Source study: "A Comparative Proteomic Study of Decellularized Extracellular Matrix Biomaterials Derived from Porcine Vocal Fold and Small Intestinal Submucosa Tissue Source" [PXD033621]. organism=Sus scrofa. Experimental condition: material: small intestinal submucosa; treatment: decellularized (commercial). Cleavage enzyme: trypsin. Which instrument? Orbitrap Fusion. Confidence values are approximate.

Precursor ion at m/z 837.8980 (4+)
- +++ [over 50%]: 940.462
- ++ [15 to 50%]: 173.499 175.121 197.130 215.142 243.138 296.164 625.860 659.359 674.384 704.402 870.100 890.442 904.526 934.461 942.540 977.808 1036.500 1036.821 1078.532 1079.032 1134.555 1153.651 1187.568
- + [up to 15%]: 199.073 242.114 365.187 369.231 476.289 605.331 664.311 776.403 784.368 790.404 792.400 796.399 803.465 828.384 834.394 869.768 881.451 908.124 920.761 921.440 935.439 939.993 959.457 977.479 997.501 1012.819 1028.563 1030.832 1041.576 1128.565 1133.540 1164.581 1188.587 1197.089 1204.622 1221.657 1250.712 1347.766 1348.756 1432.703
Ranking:
1. EIASEPDNTHVYNVAEFDLM[Dioxidation]HTVVESLTR - probable
Mods: dioxidation on M20; Molecular formula: C144H222N38O52S; Theoretical neutral mass: 3347.5616 Da; Error: +0.4 ppm; Cleavages seen: 17 of 28; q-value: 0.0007
Peaks accounted for: 940.462 [y24(3+)] | 215.142 [a2] | 870.100 [y22(3+) M+1] | 1079.032 [y18(2+) M+1] | 890.442 [y15(2+)] | 659.359 [y11(2+)] | 904.526 [y8] | 175.121 [y1] | 296.164 [b3-18] | 704.402 [y6] | 1078.532 [y18(2+)] | 243.138 [b2] | 1187.568 [y10-17] | 1204.622 [y10] | 1041.576 [y9] | 605.331 [y5] | 790.404 [y13(2+)] | 664.311 [int PDNTHV] | 803.465 [y7] | 476.289 [y4] | 939.993 [y16(2+)] | 908.124 [y23(3+)] | 869.768 [y22(3+)] | 881.451 [y15-18(2+)]